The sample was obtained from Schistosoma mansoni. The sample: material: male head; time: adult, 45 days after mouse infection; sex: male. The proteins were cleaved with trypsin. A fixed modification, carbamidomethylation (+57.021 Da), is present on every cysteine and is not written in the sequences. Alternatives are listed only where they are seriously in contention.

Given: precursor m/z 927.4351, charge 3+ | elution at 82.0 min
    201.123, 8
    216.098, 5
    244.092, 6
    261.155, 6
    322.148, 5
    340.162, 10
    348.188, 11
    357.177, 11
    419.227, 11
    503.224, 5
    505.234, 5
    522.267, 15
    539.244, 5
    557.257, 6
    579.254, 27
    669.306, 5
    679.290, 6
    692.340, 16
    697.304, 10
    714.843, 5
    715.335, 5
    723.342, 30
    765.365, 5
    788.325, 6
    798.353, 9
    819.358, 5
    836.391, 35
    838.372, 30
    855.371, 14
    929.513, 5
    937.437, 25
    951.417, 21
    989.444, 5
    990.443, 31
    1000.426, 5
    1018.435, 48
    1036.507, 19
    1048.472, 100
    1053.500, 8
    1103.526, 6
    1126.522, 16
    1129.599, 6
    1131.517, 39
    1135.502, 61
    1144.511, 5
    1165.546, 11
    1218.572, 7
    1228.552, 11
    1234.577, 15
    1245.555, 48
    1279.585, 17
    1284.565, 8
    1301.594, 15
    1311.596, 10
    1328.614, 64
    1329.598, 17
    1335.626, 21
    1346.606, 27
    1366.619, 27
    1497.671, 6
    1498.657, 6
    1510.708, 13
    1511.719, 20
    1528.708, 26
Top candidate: TTHYGHTGYLNTVTVSPDGSLCASGGK
Match confidence: very strong
Mods: only the fixed ones; Chemical formula: C118H182N34O42S; Precursor mass error: -1.3 ppm; Explained intensity: 69%; Bonds covered: 20 of 26; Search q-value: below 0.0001; Observed mass: 2779.283 Da
Matched peaks:
    201.123, 8 internal TV
    216.098, 5 internal NT
    244.092, 6 ?
    261.155, 6 y_3
    322.148, 5 b_3-H2O
    340.162, 10 b_3
    348.188, 11 y_4
    357.177, 11 ?
    419.227, 11 y_5
    503.224, 5 b_4
    505.234, 5 ?
    522.267, 15 ?
    539.244, 5 ?
    557.257, 6 b_10-H2O^2
    579.254, 27 y_6
    669.306, 5 a_6
    679.290, 6 b_6-H2O
    692.340, 16 y_7
    697.304, 10 b_6
    714.843, 5 ?
    715.335, 5 ?
    723.342, 30 b_13^2
    765.365, 5 ?
    788.325, 6 ?
    798.353, 9 b_7
    819.358, 5 y_9-NH3
    836.391, 35 y_9
    838.372, 30 ?
    855.371, 14 b_8
    929.513, 5 ?
    937.437, 25 ?
    951.417, 21 y_10
    989.444, 5 ?
    990.443, 31 a_9
    1000.426, 5 b_9-H2O
    1018.435, 48 b_9
    1036.507, 19 ?
    1048.472, 100 y_11
    1053.500, 8 ?
    1103.526, 6 a_10
    1126.522, 16 ?
    1129.599, 6 ?
    1131.517, 39 b_10
    1135.502, 61 y_12
    1144.511, 5 ?
    1165.546, 11 ?
    1218.572, 7 ?
    1228.552, 11 ?
    1234.577, 15 y_13
    1245.555, 48 b_11
    1279.585, 17 ?
    1284.565, 8 ?
    1301.594, 15 ?
    1311.596, 10 ?
    1328.614, 64 b_12-H2O
    1329.598, 17 b_12-NH3
    1335.626, 21 y_14
    1346.606, 27 b_12
    1366.619, 27 ?
    1497.671, 6 ?
    1498.657, 6 ?
    1510.708, 13 ?
    1511.719, 20 ?
    1528.708, 26 b_14-H2O
Another precursor seems to contribute: IDQMSNEVVDSNPYSR, 2+, precursor 927.42. Ions: 357.177 b_3, 522.267 y_4, 838.372 y_7, 937.437 y_8, 1036.507 y_9, 1165.546 y_10, 1279.585 y_11, 1366.619 y_12